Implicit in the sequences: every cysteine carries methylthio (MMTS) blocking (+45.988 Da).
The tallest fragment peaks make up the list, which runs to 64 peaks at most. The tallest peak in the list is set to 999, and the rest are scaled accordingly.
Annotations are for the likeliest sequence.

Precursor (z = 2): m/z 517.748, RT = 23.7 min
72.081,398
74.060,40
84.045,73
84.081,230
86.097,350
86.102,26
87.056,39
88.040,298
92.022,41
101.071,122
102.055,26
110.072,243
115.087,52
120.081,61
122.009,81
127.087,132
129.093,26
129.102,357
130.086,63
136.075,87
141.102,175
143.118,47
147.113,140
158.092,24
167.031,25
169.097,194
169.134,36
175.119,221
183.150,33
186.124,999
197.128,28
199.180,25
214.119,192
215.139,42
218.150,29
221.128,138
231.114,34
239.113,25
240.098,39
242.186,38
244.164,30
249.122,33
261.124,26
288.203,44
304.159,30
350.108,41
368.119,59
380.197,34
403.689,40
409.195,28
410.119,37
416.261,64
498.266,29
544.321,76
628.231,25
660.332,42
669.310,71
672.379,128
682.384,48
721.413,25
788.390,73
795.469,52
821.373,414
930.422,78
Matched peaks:
y1: 175.119
y2: 288.203
y3: 416.261
y4: 544.321
y5: 672.379
y6: 821.373
b2: 214.119
y1-NH3: 158.092
a1: 87.056
a2: 186.124
int QQQL: 498.266
immonium V: 72.081
immonium Q-NH3: 84.045
immonium L/I: 86.097
immonium Q: 101.071
Interpretation: NVCQQQLR
Posterior probability: 99%
PTMs: only the fixed ones
Formula: C40H71N15O13S2
Matched intensity: 47%
Protein: Phenoloxidase-activating factor 2 (LOC103508186, A0A1S3CZF5)
Position in protein: 400-407
Organism: Diaphorina citri

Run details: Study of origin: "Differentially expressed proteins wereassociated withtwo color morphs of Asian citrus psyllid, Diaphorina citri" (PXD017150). The sample was sourced from Diaphorina citri. The digesting enzyme was trypsin. The measurements were made on Q Exactive.